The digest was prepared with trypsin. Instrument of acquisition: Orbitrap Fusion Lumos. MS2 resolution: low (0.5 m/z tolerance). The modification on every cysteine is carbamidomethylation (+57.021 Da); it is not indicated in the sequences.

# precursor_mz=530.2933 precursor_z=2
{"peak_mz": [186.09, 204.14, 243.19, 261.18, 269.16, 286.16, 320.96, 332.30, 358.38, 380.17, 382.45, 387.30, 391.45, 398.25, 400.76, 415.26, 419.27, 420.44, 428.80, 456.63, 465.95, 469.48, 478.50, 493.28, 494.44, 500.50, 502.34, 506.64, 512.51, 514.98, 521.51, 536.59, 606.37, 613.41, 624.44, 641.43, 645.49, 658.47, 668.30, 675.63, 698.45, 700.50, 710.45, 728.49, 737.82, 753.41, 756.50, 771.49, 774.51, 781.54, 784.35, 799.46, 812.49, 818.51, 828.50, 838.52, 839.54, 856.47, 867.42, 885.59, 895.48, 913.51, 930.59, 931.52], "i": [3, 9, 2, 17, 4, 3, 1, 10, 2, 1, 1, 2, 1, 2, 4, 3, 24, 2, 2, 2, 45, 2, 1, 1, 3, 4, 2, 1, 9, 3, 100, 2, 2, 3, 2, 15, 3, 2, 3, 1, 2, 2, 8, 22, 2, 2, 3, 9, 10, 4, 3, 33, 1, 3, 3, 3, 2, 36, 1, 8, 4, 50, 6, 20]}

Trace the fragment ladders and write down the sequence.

Since the precursor at m/z 530.2933 has charge 2+, its neutral mass is 1058.572 Da.

y series, C-terminal residue first, counted from water plus a proton (19.018):
y2 204.14: +185.12 = a gap that may be A + N, or G + K/Q (this step gives no order)
y3 261.18: +57.04 = G
y4 332.30: +71.12 = A
y5 419.27: +86.97 = S
y7 645.49: +226.22 = a gap that may be E + P, or L/I + L/I (this step gives no order)
y8 774.51: +129.02 = E
y9 930.59: +156.08 = R
Remaining mass between the last y ion and MH+: 128.99 = E

b ladder, starting at 1.007 for a proton, read from the N-terminus:
b2 286.16: +285.15 = a gap that may be E + R, or V + W (this step gives no order)
b3 415.26: +129.10 = E
b5 641.43: +226.17 = a gap that may be E + P, or L/I + L/I (this step gives no order)
b6 728.49: +87.06 = S
b7 799.46: +70.97 = A
b8 856.47: +57.01 = G
b9 913.51: +57.04 = G
Delta (MH+ - H2O - last b): 128.06 = K/Q

Partial sequence: ERE(226.17 Da)SAGG(K/Q).

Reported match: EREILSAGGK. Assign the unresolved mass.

226.17 Da is IL, whose residues add up to 226.168.
Total: 1058.572 Da calculated, 1058.572 Da from the precursor.

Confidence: high
Explained peaks: 186.09 y2-H2O+ | 204.14 y2+ | 261.18 y3+ | 269.16 b2-NH3+ | 286.16 b2+ | 332.30 y4+ | 387.30 a3+ | 415.26 b3+ | 419.27 y5+ | 420.44 y5+ isotope | 465.95 y9++ | 521.51 prec-H2O++ | 613.41 a5+ | 624.44 b5-NH3+ | 641.43 b5+ | 645.49 y7+ | 700.50 a6+ | 710.45 b6-H2O+ | 728.49 b6+ | 756.50 y8-H2O+ | 771.49 a7+ | 774.51 y8+ | 781.54 b7-H2O+ | 799.46 b7+ | 828.50 a8+ | 838.52 b8-H2O+ | 856.47 b8+ | 885.59 a9+ | 895.48 b9-H2O+ | 913.51 b9+ | 930.59 y9+